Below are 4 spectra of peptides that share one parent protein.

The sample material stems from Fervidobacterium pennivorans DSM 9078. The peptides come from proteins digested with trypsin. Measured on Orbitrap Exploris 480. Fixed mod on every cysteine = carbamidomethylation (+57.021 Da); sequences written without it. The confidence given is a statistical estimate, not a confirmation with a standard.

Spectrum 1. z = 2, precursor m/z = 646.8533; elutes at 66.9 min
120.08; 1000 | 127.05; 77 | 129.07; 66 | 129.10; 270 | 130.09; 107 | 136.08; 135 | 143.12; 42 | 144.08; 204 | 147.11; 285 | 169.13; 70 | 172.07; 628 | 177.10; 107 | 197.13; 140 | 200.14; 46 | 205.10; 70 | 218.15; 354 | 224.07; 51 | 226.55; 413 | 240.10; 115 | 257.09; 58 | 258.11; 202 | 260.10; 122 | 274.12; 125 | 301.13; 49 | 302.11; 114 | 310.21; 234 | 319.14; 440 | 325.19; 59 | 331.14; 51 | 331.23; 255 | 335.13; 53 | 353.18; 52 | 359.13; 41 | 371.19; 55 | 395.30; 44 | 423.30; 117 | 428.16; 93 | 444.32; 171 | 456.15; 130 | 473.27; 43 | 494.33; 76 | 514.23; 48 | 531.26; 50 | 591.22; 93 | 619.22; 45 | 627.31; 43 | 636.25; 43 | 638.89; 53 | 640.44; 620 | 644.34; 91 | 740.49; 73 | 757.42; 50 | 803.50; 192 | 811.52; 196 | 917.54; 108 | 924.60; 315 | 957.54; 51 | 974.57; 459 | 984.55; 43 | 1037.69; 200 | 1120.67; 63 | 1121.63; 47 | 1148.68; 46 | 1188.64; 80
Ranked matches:
  NGFGNYPVIIAK (confident, 99%)
Labelled peaks: 147.11 [y1] | 218.15 [y2] | 331.23 [y3] | 444.32 [y4] | 640.44 [y6] | 803.50 [y7] | 917.54 [y8] | 974.57 [y9] | 1121.63 [y10] | 172.07 [b2] | 319.14 [b3] | 129.10 [y1-H2O] | 130.09 [y1-NH3] | 200.14 [y2-H2O] | 957.54 [y9-NH3] | 301.13 [b3-H2O] | 302.11 [b3-NH3] | 359.13 [b4-NH3] | 636.25 [b6-NH3] | 144.08 [a2] | 169.13 [internal PV-CO] | 177.10 [internal GF-CO] | 197.13 [internal PV] | 205.10 [internal GF] | 310.21 [internal PVI] | 335.13 [internal GNY] | 423.30 [internal PVII] | 473.27 [internal YPVI] | 494.33 [internal PVIIA] | 120.08 [imm F] | 136.08 [imm Y]

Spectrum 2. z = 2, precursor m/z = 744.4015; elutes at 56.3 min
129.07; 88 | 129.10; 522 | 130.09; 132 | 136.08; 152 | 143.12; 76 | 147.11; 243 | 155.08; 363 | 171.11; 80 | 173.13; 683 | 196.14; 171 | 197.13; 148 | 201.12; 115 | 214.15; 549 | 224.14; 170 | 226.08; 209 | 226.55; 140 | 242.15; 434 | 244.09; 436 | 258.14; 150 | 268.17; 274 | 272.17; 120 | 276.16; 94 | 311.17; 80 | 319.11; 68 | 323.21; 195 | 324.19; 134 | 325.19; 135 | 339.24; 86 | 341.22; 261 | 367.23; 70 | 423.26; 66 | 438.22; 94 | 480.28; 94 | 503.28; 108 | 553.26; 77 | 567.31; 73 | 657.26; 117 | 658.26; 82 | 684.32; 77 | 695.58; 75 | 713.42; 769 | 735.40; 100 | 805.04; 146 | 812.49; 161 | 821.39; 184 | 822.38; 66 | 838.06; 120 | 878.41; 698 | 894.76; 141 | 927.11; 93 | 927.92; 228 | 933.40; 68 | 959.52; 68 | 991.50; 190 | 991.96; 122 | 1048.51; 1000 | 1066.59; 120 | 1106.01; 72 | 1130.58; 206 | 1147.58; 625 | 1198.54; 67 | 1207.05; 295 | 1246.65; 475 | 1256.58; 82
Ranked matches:
  QIVVGLGGSANGYPR (confident, 99%)
Labelled peaks: 272.17 [y2] | 821.39 [y8] | 878.41 [y9] | 991.50 [y10] | 1048.51 [y11] | 1147.58 [y12] | 1246.65 [y13] | 242.15 [b2] | 341.22 [b3] | 224.14 [b2-H2O] | 323.21 [b3-H2O] | 324.19 [b3-NH3] | 423.26 [b4-NH3] | 480.28 [b5-NH3] | 214.15 [a2] | 735.40 [parent-H2O++] | 143.12 [internal GL-CO] | 171.11 [internal GL] | 136.08 [imm Y]

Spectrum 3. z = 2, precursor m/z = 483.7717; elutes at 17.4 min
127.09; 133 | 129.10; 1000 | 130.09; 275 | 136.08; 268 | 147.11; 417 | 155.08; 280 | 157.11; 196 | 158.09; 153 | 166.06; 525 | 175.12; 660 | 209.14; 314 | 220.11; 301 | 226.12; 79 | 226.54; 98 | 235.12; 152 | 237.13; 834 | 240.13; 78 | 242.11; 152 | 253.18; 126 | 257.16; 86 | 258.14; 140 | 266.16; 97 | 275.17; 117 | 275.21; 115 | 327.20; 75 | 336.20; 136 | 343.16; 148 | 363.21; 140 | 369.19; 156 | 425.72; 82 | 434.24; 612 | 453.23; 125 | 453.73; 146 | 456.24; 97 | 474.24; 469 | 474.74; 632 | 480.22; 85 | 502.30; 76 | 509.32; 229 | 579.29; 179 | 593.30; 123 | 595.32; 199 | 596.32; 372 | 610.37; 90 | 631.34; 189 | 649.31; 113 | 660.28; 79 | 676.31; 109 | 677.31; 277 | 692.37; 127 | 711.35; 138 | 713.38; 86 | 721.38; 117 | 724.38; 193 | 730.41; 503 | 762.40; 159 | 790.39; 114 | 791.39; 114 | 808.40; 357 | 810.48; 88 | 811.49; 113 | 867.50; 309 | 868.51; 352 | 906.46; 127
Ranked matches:
  VHVENLQK (confident, 99%)
Labelled peaks: 147.11 [y1] | 275.17 [y2] | 502.30 [y4] | 631.34 [y5] | 730.41 [y6] | 434.24 [y7++] | 237.13 [b2] | 336.20 [b3] | 579.29 [b5] | 692.37 [b6] | 129.10 [y1-H2O] | 130.09 [y1-NH3] | 257.16 [y2-H2O] | 258.14 [y2-NH3] | 713.38 [y6-NH3] | 425.72 [y7-NH3++] | 209.14 [a2] | 343.16 [internal VEN] | 456.24 [internal VENL] | 480.22 [internal HVEN]

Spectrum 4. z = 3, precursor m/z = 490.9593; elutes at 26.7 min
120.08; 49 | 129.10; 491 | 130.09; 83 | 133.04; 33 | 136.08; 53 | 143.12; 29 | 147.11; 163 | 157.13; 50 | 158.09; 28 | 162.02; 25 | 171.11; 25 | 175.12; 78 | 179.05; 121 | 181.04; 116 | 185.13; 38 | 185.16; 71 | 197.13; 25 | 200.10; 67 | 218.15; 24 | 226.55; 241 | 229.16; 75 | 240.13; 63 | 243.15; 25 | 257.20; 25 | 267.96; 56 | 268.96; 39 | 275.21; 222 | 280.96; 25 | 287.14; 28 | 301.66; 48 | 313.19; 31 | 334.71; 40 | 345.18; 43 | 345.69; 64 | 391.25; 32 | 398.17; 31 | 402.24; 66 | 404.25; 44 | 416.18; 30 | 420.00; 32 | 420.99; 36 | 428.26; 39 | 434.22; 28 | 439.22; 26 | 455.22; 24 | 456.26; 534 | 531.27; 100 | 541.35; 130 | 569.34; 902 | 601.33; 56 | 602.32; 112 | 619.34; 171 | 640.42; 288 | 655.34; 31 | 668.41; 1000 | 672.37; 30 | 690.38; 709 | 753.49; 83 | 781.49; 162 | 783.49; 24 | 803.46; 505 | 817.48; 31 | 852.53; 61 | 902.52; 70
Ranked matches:
  RIGEIVIAQSEKK (confident, 99%)
Labelled peaks: 147.11 [y1] | 275.21 [y2] | 404.25 [y3] | 619.34 [y5] | 690.38 [y6] | 345.69 [y6++] | 803.46 [y7] | 402.24 [y7++] | 902.52 [y8] | 456.26 [b4] | 569.34 [b5] | 668.41 [b6] | 334.71 [b6++] | 781.49 [b7] | 391.25 [b7++] | 852.53 [b8] | 129.10 [y1-H2O] | 130.09 [y1-NH3] | 257.20 [y2-H2O] | 602.32 [y5-NH3] | 301.66 [y5-NH3++] | 672.37 [y6-H2O] | 428.26 [a4] | 541.35 [a5] | 640.42 [a6] | 753.49 [a7] | 143.12 [internal IG-CO] | 157.13 [internal IA-CO] | 171.11 [internal IG] | 185.13 [internal IA] | 200.10 [internal AQ] | 287.14 [internal AQS] | 313.19 [internal IAQ] | 345.18 [internal SEK] | 416.18 [internal AQSE]

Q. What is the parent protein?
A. Formate--tetrahydrofolate ligase (fhs, H9UD42).

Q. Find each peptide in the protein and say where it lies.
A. QIVVGLGGSANGYPR (178-192), RIGEIVIAQSEKK (220-232), VHVENLQK (364-371), NGFGNYPVIIAK (476-487).

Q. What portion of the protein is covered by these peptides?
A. Residue count: 48 covered of 555 total (9%).